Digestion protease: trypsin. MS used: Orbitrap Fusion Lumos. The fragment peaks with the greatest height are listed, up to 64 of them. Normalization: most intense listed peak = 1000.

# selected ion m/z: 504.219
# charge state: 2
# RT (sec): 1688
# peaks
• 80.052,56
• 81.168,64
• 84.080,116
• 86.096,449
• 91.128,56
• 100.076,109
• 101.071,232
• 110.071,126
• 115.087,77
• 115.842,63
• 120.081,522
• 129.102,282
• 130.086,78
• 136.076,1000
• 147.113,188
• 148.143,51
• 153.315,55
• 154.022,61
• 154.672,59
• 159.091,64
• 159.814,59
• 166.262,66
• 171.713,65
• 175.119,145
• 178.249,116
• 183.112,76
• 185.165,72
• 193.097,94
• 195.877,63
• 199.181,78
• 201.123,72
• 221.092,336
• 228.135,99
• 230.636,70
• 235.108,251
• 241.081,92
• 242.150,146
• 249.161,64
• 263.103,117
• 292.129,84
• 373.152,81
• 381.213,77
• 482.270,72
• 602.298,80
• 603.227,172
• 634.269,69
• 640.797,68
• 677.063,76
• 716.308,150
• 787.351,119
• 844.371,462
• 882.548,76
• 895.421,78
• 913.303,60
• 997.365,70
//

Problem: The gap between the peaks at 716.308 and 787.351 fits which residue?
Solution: The step is 71.043; alanine (A) has residue mass 71.037 and matches it.

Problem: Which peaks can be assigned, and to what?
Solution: 147.113 = y(1) +K; 381.213 = y(3) +SF; 603.227 = y(4) +C[+119.0041]; 716.308 = y(5) +I; 787.351 = y(6) +A; 844.371 = y(7) +G; 221.092 = b(2) +YG; 292.129 = b(3) +A; 129.102 = y(1)-18; 130.086 = y(1)-17; 193.097 = a(2); 235.108 = internal SF; 242.150 = internal GAI; 84.080 = imm K-17; 86.096 = imm L/I; 120.081 = imm F; 136.076 = imm Y

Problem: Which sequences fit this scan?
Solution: YGAIC[+119.0041]SFK, probable, 90%